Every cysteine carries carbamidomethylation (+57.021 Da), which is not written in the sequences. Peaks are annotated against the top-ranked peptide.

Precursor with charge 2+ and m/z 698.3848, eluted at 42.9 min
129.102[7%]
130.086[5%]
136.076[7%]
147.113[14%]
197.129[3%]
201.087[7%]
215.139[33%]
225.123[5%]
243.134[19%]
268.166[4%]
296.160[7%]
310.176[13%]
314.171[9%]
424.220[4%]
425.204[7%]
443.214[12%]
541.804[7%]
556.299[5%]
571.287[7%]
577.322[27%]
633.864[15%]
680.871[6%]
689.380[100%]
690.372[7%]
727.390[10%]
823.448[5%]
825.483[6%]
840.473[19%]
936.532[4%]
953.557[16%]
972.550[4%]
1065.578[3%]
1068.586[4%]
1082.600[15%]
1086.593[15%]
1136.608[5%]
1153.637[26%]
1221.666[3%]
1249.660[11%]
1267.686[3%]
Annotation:
147.113 y1
310.176 y2
424.220 y3
571.287 y4
727.390 y5
840.473 y6
953.557 y7
1082.600 y8
541.804 y8++
1153.637 y9
577.322 y9++
633.864 y10++
243.134 b2
314.171 b3
443.214 b4
556.299 b5
825.483 b7
972.550 b8
1086.593 b9
1249.660 b10
129.102 y1-H2O
130.086 y1-NH3
823.448 y6-NH3
936.532 y7-NH3
1065.578 y8-NH3
1136.608 y9-NH3
225.123 b2-H2O
296.160 b3-H2O
425.204 b4-H2O
1068.586 b9-H2O
215.139 a2
1221.666 a10
689.380 parent-H2O++
201.087 internal AE
136.076 Y immonium
Sequence: ELAEILRFNYK
ID confidence: 99%
Mass error: -0.5 ppm | Intensity explained: 95% | Bond coverage: 10 of 10 | Measured neutral mass: 1394.755 Da

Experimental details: Fragmentation technique: HCD. These are synthetic peptides, not a digest.